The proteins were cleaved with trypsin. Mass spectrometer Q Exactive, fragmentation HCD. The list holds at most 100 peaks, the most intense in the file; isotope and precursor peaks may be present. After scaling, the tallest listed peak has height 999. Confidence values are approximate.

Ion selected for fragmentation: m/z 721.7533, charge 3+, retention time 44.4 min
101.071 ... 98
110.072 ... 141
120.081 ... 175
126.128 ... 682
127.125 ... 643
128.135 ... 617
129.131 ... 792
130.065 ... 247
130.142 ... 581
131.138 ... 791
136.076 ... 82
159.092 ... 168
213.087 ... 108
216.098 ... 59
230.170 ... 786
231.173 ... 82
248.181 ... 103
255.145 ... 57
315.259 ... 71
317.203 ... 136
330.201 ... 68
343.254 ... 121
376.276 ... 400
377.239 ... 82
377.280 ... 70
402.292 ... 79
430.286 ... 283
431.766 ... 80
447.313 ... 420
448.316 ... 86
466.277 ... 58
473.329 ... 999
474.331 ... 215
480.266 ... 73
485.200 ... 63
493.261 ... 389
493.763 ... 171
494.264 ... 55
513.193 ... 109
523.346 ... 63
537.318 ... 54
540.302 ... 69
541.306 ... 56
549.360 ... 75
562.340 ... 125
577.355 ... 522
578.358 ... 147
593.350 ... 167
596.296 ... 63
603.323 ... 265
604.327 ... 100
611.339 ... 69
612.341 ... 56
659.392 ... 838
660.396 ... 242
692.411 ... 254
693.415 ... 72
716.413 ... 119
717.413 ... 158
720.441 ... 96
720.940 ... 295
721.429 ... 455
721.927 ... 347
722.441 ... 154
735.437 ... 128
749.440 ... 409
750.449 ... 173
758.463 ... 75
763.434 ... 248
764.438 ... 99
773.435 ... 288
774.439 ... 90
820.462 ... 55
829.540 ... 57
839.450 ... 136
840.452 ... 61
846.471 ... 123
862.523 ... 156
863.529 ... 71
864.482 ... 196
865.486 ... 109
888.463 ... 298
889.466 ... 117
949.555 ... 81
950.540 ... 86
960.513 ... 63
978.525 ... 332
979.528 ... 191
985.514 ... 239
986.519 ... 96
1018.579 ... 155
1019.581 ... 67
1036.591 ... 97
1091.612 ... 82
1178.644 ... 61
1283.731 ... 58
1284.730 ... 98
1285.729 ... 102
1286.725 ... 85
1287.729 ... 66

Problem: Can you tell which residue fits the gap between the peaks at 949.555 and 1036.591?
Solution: The peaks are 87.036 apart, matching serine (S) with residue mass 87.032.

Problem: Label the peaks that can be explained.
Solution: 376.276 [y1+] | 447.313 [y2+] | 562.340 [y3+] | 659.392 [y4+] | 330.201 [y4++] | 758.463 [y5+] | 480.266 [b2+] | 593.350 [b3+] | 749.440 [b5+] | 862.523 [b6+] | 949.555 [b7+] | 1036.591 [b8+] | 430.286 [y2-NH3+] | 1018.579 [b8-H2O+] | 101.071 [immonium Q] | 136.076 [immonium Y] | 230.170 [whole tag] | 126.128 [reporter] | 127.125 [reporter] | 128.135 [reporter] | 129.131 [reporter] | 130.142 [reporter] | 131.138 [reporter] | 231.173 [whole tag isotope] | 377.280 [y1+ isotope] | 448.316 [y2+ isotope] | 660.396 [y4+ isotope] | 750.449 [b5+ isotope] | 863.529 [b6+ isotope] | 1019.581 [b8-H2O+ isotope]

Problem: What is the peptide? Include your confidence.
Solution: [+229.1629]-YSIVGLSSLGAQVPDAK[+229.1629] (high, 99%)

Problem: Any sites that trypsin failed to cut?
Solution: There are none.

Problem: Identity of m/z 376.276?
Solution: The signal at m/z 376.276 corresponds to y1+, namely the last residue (K), charge 1+.